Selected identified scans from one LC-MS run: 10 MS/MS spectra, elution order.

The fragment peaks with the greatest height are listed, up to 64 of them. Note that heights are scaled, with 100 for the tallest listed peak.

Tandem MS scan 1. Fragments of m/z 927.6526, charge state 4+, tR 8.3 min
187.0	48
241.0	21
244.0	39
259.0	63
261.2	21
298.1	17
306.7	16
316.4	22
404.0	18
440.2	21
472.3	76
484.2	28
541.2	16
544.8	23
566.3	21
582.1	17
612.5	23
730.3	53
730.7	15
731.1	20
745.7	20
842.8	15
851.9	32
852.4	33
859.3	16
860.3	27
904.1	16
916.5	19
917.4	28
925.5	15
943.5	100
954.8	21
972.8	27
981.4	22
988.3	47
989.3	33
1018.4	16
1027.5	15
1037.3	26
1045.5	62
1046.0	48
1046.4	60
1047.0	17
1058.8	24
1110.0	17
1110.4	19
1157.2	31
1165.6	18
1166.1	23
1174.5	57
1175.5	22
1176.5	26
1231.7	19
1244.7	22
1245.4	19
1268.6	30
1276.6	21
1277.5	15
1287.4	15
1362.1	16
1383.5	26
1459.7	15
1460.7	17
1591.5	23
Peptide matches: {"KAEQGSEEEGEGEEEEEEGGESKADDPYAHLSKK": "90%"}
Fragment annotation: y5^2 at 306.7 | b4-NH3 at 440.2 | y8^2 at 472.3 | y5 at 612.5 | b7 at 730.3 | b14^2 at 745.7 | y16^2 at 852.4 | b8 at 859.3 | y17^2 at 916.5 | y8-H2O at 925.5 | y8 at 943.5 | b27^3 at 954.8 | y18^2 at 981.4 | b9 at 988.3 | b9 isotope at 989.3 | b10-H2O at 1027.5 | b10 or y19^2 at 1045.5 | y9 at 1058.8 | y20^2 at 1110.0 | y21-H2O^2 at 1165.6 | b11 or y21^2 at 1174.5 | b12 at 1231.7 | y11 at 1244.7 | b26^2 at 1383.5 | y13 at 1459.7 | y13 isotope at 1460.7

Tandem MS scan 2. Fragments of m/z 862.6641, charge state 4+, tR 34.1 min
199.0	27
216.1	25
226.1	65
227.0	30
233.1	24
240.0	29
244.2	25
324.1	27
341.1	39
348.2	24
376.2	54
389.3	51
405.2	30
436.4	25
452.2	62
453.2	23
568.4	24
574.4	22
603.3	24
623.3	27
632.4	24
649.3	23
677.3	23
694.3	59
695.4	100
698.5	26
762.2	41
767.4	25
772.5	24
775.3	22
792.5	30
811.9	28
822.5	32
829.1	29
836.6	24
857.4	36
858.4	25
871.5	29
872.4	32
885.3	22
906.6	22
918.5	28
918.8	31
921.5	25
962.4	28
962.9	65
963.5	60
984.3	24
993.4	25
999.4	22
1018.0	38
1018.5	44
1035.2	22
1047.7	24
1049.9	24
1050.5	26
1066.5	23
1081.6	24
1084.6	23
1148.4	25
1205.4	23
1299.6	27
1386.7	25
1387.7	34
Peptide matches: {"KPKDPEPPEKEFTPYDYSQSDFKAFAGNSK": "99%"}
Fragment annotation: y2-H2O at 216.1 | b2 at 226.1 | y3 at 348.2 | y4 at 405.2 | b4-NH3 at 452.2 | b4-NH3 isotope at 453.2 | y6 at 623.3 | y7-NH3 or b6-H2O at 677.3 | y7 at 694.3 | b6 at 695.4 | b13^2 or y20-H2O^3 at 762.2 | y14^2 or b7-NH3 at 775.3 | b7 at 792.5 | y8 at 822.5 | b8-H2O at 871.5 | b8-NH3 at 872.4 | b23^3 or y24^3 at 918.8 | y17^2 at 962.9 | b9 at 1018.5 | y10 at 1084.6 | y12 at 1299.6 | y13 at 1386.7

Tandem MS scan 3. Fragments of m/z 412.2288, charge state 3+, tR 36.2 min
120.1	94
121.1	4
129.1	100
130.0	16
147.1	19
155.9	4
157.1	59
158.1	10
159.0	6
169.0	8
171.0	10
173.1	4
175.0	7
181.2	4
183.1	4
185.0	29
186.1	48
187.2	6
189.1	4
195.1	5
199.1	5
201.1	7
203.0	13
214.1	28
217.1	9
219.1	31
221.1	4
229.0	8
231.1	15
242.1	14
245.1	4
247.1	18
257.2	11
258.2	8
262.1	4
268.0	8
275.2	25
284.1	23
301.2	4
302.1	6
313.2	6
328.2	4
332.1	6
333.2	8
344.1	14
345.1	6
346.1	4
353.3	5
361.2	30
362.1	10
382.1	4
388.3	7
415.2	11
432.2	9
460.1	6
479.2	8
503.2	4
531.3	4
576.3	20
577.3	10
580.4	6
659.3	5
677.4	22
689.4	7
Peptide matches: {"ALDDMISTLKK": "95%"}
Fragment annotation: y1-H2O at 129.1 | y1 at 147.1 | a2 at 157.1 | b2 at 185.0 | y2-H2O at 257.2 | y2 at 275.2 | y3 at 388.3 | b4 at 415.2 | y5 at 576.3 | y5 isotope at 577.3 | b6 at 659.3 | y6 at 689.4

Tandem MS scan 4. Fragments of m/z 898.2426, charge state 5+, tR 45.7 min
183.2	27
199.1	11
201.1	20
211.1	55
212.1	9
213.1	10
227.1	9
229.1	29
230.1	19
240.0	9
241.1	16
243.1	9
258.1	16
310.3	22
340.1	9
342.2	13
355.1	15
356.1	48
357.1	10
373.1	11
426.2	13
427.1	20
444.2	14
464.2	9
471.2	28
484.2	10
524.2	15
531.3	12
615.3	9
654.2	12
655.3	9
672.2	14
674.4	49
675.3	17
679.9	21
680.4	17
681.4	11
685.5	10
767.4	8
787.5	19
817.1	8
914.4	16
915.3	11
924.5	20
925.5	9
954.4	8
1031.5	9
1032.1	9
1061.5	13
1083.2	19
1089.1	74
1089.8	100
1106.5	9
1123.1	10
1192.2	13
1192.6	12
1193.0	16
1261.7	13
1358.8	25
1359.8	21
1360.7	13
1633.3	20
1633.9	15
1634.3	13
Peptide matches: {"QEDAPMIEPLVPEEKMETKTESSGIETEPTVHHLPLSTEK": "90%"}
Fragment annotation: b2-H2O at 240.0 | b2-NH3 at 241.1 | b2 at 258.1 | b3-H2O at 355.1 | b3-NH3 at 356.1 | b3-NH3 isotope at 357.1 | b3 at 373.1 | b4-H2O at 426.2 | b4-NH3 at 427.1 | b4 at 444.2 | y4 at 464.2 | b5-NH3 at 524.2 | y9^2 at 531.3 | b6-H2O at 654.2 | b6 at 672.2 | y6 at 674.4 | y6 isotope at 675.3 | y12^2 at 679.9 | b7-H2O at 767.4 | y7 at 787.5 | b8 at 914.4 | b8 isotope at 915.3 | y8 at 924.5 | y8 isotope at 925.5 | y19^2 at 1031.5 | y9 at 1061.5 | y29^3 at 1089.1 | b19-H2O^2 at 1089.8 | b10-H2O at 1106.5 | y32^3 at 1192.2 | y11 at 1261.7 | y12 at 1358.8 | y12 isotope at 1359.8

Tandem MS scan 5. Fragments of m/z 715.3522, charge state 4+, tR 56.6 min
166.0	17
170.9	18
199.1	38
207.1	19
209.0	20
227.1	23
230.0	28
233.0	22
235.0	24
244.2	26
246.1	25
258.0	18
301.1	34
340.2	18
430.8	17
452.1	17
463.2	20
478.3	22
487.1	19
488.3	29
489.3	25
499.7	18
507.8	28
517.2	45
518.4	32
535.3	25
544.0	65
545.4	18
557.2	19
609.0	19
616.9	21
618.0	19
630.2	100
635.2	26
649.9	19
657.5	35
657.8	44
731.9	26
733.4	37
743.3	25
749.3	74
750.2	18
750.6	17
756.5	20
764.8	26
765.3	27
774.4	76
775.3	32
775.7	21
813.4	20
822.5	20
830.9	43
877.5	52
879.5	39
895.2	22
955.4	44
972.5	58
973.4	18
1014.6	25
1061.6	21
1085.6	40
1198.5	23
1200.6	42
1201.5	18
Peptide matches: {"TDYHILNDPELSFLDAHKNFAQNR": "99%"}
Fragment annotation: y4 at 488.3 | y8^2 at 507.8 | b4 at 517.2 | b9^2 at 535.3 | y5 at 635.2 | y11^2 at 657.5 | b6 at 743.3 | y6 at 749.3 | y6 isotope at 750.2 | y13^2 at 774.4 | y14^2 at 830.9 | y7 at 877.5 | b8-NH3 at 955.4 | b8 at 972.5 | b8 isotope at 973.4 | y8 at 1014.6 | y9 at 1085.6 | b10 at 1198.5 | y10 at 1200.6 | y10 isotope at 1201.5

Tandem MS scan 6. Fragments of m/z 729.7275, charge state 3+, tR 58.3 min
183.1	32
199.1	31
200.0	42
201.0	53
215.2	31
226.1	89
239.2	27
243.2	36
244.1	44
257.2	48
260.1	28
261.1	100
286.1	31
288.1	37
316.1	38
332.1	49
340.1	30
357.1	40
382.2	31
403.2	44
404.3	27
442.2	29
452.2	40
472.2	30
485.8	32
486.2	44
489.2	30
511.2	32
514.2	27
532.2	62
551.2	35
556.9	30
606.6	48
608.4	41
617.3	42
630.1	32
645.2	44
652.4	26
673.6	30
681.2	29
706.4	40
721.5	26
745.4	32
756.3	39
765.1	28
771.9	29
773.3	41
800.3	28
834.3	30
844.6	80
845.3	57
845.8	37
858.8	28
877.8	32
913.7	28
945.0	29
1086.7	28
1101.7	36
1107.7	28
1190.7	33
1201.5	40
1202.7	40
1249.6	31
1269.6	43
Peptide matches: {"KKMEIDLKDLEAQIEAANK": "99%"}
Fragment annotation: b2-H2O at 239.2 | b2 at 257.2 | y2 at 261.1 | y3 at 332.1 | y4 at 403.2 | b12^3 at 472.2 | y5 at 532.2 | b9^2 at 551.2 | y6 at 645.2 | b18^3 or y18-H2O^3 at 681.2 | b6 at 745.4 | b13^2 at 771.9 | y7 at 773.3 | y10 at 1086.7 | y11 at 1201.5

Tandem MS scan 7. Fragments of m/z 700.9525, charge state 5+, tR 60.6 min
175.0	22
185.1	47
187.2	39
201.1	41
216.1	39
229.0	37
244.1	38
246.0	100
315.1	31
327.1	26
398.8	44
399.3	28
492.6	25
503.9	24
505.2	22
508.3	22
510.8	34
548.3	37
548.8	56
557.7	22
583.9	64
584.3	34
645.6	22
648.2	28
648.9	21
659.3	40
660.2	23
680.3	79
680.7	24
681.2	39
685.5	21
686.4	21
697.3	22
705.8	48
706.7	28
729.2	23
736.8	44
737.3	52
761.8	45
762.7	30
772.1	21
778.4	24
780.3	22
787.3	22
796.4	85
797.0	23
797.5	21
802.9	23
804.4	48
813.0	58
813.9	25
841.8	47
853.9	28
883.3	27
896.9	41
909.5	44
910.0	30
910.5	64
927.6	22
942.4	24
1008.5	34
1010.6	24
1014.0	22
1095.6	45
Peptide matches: {"MNPPKFSKVEDMAELTC(cam)LNEASVLHNLKER": "90%"}
Fragment annotation: b2-NH3 at 229.0 | b2 at 246.0 | a3 at 315.1 | y6^2 at 398.8 | y9^2 at 548.3 | y10^2 at 583.9 | y5 at 659.3 | y5 isotope at 660.2 | y6-H2O at 778.4 | y6 at 796.4 | b14^2 or b21^3 at 802.9 | y7 at 909.5 | b16^2 at 910.0 | y8 at 1008.5 | y9 at 1095.6

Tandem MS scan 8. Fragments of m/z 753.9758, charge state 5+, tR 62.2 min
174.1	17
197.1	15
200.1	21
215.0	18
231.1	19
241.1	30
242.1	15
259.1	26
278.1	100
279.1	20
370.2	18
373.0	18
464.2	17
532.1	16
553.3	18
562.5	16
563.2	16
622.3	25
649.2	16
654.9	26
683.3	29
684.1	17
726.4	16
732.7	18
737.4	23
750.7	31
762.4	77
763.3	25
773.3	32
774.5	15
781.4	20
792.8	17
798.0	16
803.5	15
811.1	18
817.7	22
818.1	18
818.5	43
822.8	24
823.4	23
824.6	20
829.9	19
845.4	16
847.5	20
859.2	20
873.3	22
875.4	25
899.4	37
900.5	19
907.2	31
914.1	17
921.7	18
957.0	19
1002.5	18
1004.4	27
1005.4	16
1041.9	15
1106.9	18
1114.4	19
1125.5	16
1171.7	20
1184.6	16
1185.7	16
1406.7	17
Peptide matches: {"NSFREQLEEEEEAKHNLEKQIATLHAQVADMK": "90%"}
Fragment annotation: a2 at 174.1 | y3^2 at 197.1 | y2 at 278.1 | y4 at 464.2 | y5 at 563.2 | y18^3 at 683.3 | precursor-H2O^5 at 750.7 | y7 at 762.4 | y7 isotope at 763.3 | b19^3 at 781.4 | b7 at 875.4 | y8 at 899.4 | y8 isotope at 900.5 | y24^3 at 921.7 | y26^3 or b25^3 at 1002.5 | b8 at 1004.4 | b8 isotope at 1005.4 | b18^2 at 1106.9 | b29^3 at 1125.5 | y11 at 1184.6

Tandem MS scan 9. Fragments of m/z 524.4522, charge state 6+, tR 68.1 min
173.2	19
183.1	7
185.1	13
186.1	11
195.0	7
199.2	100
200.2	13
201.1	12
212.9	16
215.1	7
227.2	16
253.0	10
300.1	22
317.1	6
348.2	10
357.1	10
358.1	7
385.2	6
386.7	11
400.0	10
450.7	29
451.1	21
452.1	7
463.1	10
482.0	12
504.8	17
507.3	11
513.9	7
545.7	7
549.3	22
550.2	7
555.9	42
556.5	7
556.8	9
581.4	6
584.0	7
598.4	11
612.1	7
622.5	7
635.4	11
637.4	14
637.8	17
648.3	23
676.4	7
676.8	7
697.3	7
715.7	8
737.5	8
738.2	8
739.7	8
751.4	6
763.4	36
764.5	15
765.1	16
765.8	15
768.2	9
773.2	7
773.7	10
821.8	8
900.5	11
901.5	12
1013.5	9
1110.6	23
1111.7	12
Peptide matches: {"LIPDSIGKDIEKAC(cam)QSIYPLHDVFVRK": "99%"}
Fragment annotation: a2 at 199.2 | b2 at 227.2 | y3-NH3 at 385.2 | y7^2 at 450.7 | y8^2 at 507.3 | y4 at 549.3 | y4 isotope at 550.2 | y9^2 at 555.9 | y10^2 at 637.4 | y5 at 648.3 | y12^2 at 737.5 | y6 at 763.4 | y6 isotope at 764.5 | y7 at 900.5 | y8 at 1013.5 | y9 at 1110.6 | y9 isotope at 1111.7

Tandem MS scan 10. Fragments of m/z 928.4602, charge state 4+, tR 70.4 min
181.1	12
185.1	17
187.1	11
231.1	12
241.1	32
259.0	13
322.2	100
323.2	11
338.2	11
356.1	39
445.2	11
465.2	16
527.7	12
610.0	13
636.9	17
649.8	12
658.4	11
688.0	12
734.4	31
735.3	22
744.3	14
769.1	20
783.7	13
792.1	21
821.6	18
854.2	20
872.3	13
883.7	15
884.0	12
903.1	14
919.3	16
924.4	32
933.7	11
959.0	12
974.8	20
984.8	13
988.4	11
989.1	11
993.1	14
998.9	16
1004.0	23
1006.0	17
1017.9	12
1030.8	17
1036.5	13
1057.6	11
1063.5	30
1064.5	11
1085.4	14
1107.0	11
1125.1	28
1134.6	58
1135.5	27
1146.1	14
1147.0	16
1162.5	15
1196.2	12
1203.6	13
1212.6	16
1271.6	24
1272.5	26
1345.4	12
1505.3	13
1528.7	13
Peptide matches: {"EEDAEKAVIDLNNRWFNGQPIHAELSPVTDFR": "90%"}
Fragment annotation: a2 at 231.1 | b2-H2O at 241.1 | b2 at 259.0 | y2 at 322.2 | b3-H2O at 356.1 | b4 at 445.2 | y6 at 734.4 | b19^3 at 744.3 | b8 at 872.3 | y26^3 at 1004.0 | y18^2 at 1057.6 | y9 at 1063.5 | y9 isotope at 1064.5 | y10 at 1134.6 | y11 at 1271.6 | y26^2 at 1505.3 | b27-H2O^2 at 1528.7

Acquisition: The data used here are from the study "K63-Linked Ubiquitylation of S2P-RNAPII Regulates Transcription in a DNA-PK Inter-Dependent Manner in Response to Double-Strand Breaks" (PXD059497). Sample organism: Homo sapiens. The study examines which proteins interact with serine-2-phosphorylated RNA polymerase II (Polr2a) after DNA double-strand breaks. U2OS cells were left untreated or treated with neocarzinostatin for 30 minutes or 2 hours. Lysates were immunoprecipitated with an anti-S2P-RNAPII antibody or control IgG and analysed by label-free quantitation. Sample conditions: strain: U2OS; material: cell lysate immunoprecipitate; treatment: neocarzinostatin; time: 2 h; antibody: S2P-RNAPII; extract: immunoprecipitation, on-bead digestion. The digestion used trypsin. Note that the data were acquired on Orbitrap Fusion Lumos with HCD fragmentation. Expect fragment mass errors of up to 0.5 m/z.